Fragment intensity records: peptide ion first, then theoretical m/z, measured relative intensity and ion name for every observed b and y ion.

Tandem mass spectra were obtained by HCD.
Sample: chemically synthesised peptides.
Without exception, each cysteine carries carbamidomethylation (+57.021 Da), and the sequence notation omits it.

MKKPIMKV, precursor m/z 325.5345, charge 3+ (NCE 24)
118.086(0.14) <y1>
246.181(0.21) <y2>
260.143(0.32) <b2>
294.183(0.17) <y5(2+)>
299.691(0.04) <b5(2+)>
358.230(0.23) <y6(2+)>
365.211(0.02) <b6(2+)>
377.222(0.38) <y3>
388.238(0.07) <b3>
422.278(1.00) <y7(2+)>
429.259(0.12) <b7(2+)>
490.306(0.09) <y4>
587.359(0.78) <y5>
598.375(0.24) <b5>
715.453(0.10) <y6>
729.415(0.07) <b6>

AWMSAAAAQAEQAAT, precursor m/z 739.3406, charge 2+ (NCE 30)
120.066(0.24) <y1>
191.103(0.16) <y2>
258.124(1.00) <b2>
262.140(0.02) <y3>
389.164(0.16) <b3>
390.198(0.06) <y4>
476.196(0.08) <b4>
519.241(0.07) <y5>
547.233(0.11) <b5>
590.278(0.09) <y6>
618.270(0.23) <b6>
689.308(0.25) <b7>
718.337(0.04) <y7>
760.345(0.12) <b8>
888.403(0.08) <b9>
959.440(0.14) <b10>
1088.483(0.07) <b11>
1089.517(0.03) <y12>
1287.579(0.03) <b13>

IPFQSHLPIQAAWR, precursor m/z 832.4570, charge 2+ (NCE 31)
175.119(0.07) <y1>
211.144(0.07) <b2>
358.213(0.03) <b3>
361.198(0.03) <y2>
432.235(0.04) <y3>
486.271(0.06) <b4>
503.272(0.04) <y4>
546.309(0.04) <y9(2+)>
573.303(0.04) <b5>
589.825(0.02) <y10(2+)>
631.331(0.04) <y5>
653.854(0.05) <y11(2+)>
710.362(0.26) <b6>
727.389(0.11) <y12(2+)>
744.415(0.02) <y6>
775.915(0.47) <y13(2+)>
823.446(0.27) <b7>
841.468(1.00) <y7>
954.552(0.28) <y8>
1091.611(0.21) <y9>
1161.641(0.02) <b10>
1178.643(0.22) <y10>
1306.702(0.07) <y11>
1453.770(0.10) <y12>
1550.823(0.01) <y13>

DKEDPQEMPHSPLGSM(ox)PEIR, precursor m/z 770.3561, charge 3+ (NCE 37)
175.119(0.41) <y1>
244.129(0.63) <b2>
288.203(0.68) <y2>
373.172(0.68) <b3>
421.680(0.05) <b7(2+)>
487.200(0.07) <b8(2+)>
488.199(0.85) <b4>
508.266(0.15) <y9(2+)>
514.298(0.54) <y4>
585.251(0.05) <b5>
604.256(0.27) <b10(2+)>
620.311(0.05) <y11(2+)>
647.772(0.07) <b11(2+)>
661.334(0.05) <y5>
668.838(0.22) <y12(2+)>
713.310(0.17) <b6>
748.366(0.05) <y6>
805.387(0.54) <y7>
842.353(0.24) <b7>
911.435(0.41) <y16(2+)>
918.471(0.17) <y8>
973.393(0.41) <b8>
1015.524(1.00) <y9>
1070.446(0.07) <b9>
1102.556(0.46) <y10>
1239.615(0.07) <y11>
1336.668(0.37) <y12>

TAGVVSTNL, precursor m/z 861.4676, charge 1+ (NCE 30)
173.092(0.07) <b2>
230.114(0.37) <b3>
246.145(0.17) <y2>
329.182(1.00) <b4>
347.193(0.09) <y3>
428.250(0.43) <b5>
434.225(0.09) <y4>
515.282(0.05) <b6>
533.293(0.09) <y5>

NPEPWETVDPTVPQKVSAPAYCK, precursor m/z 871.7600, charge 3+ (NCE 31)
147.113(0.06) <y1>
212.103(0.74) <b2>
307.143(0.27) <y2>
341.146(0.66) <b3>
438.198(0.02) <b4>
470.207(0.14) <y3>
512.268(0.05) <y9(2+)>
541.244(0.03) <y4>
576.298(0.02) <y10(2+)>
624.278(0.04) <b5>
624.824(0.73) <y11(2+)>
638.297(0.60) <y5>
674.358(0.08) <y12(2+)>
709.334(0.14) <y6>
753.320(0.06) <b6>
773.408(0.55) <y14(2+)>
796.366(0.35) <y7>
830.922(0.15) <y15(2+)>
854.368(0.05) <b7>
880.456(0.09) <y16(2+)>
895.434(0.27) <y8>
909.457(0.02) <b16(2+)>
930.980(0.18) <y17(2+)>
953.436(0.07) <b8>
995.501(0.17) <y18(2+)>
1023.529(0.21) <y9>
1068.463(0.19) <b9>
1088.541(0.08) <y19(2+)>
1137.067(0.51) <y20(2+)>
1151.588(0.04) <y10>
1201.589(0.14) <y21(2+)>
1248.641(1.00) <y11>
1266.564(0.02) <b11>
1347.709(0.05) <y12>
1365.632(0.04) <b12>
1448.757(0.03) <y13>
1545.809(0.26) <y14>
1660.836(0.08) <y15>
1759.905(0.02) <y16>

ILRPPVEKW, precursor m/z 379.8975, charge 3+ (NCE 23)
205.097(0.03) <y1>
227.175(0.02) <b2>
289.195(0.01) <b5(2+)>
333.192(0.02) <y2>
378.208(0.01) <y6(2+)>
456.259(0.32) <y7(2+)>
462.235(0.03) <y3>
512.801(1.00) <y8(2+)>
561.303(0.01) <y4>
755.409(0.03) <y6>

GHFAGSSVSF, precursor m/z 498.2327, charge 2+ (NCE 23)
166.086(0.49) <y1>
195.088(0.02) <b2>
253.118(1.00) <y2>
342.156(0.03) <b3>
352.187(0.02) <y3>
372.177(0.07) <b8(2+)>
413.193(0.03) <b4>
415.693(0.20) <b9(2+)>
470.215(0.02) <b5>
557.247(0.06) <b6>
644.279(0.15) <b7>
743.347(0.47) <b8>
830.379(0.35) <b9>